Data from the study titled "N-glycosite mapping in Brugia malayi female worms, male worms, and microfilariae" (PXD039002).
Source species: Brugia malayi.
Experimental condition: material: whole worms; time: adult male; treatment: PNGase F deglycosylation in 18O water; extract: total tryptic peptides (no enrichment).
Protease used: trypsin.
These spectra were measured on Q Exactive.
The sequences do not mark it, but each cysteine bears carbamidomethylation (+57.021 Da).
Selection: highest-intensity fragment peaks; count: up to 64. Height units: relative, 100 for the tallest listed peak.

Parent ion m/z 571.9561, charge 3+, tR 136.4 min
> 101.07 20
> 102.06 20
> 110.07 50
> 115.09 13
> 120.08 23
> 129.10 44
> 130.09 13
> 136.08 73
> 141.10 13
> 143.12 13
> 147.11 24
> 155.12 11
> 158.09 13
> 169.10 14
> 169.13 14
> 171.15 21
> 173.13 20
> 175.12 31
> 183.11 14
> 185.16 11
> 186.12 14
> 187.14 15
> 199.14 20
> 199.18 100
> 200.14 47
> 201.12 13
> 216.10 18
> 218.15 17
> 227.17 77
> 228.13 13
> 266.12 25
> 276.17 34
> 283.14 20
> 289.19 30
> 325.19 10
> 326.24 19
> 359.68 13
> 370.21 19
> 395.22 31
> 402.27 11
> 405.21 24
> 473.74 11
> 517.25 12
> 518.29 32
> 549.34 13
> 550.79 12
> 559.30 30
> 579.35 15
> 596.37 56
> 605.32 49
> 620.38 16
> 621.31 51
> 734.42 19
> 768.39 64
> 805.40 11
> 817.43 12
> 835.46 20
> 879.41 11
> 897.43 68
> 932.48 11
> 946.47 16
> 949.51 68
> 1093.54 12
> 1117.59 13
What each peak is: 101.07 Imm-Q | 102.06 Imm-E | 110.07 Imm-H | 136.08 Imm-Y | 158.09 y1-NH3 | 175.12 y1 | 200.14 a2 | 228.13 b2 | 276.17 y2 | 325.19 QPV internal | 359.68 b6++ | 405.21 y3 | 473.74 b8++ | 518.29 y4 | 605.32 y5 | 621.31 b5 | 768.39 y6 | 817.43 b7 | 879.41 y7-H2O | 897.43 y7 | 946.47 b8 | 1093.54 y9
Sequences that fit: {"NLQHQPVEYSLETR": 0.99}
Modifications: none | Calculated mass: 1712.8482 Da | Error: -1.0 ppm | Cleavages seen: 10 of 13 | From protein: Vitellogenin domain-containing protein (Bm14109, A0A4E9FEZ1) | Residues: 2093-2106 | Order not shown by the fragments: N1-L2, Q3-Q5